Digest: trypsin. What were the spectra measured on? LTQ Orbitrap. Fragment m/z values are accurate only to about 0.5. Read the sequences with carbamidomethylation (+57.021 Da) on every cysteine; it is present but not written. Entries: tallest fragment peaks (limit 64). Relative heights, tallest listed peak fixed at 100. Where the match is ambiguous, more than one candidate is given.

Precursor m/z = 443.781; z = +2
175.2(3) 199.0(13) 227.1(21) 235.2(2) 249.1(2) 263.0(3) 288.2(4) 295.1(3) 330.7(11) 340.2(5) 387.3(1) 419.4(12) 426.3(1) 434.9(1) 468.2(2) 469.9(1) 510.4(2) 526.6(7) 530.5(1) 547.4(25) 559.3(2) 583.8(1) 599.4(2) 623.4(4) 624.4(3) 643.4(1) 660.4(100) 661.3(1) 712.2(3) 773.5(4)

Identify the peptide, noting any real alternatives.
#1 LLLQMLR (confidence 0.99)

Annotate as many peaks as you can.
y1 175.2
y2 288.2
y3 419.4
y4 547.4
y5 660.4
y5^2 330.7
y6 773.5
b2 227.1
b3 340.2
b5 599.4
a2 199.0
y5 13C 661.3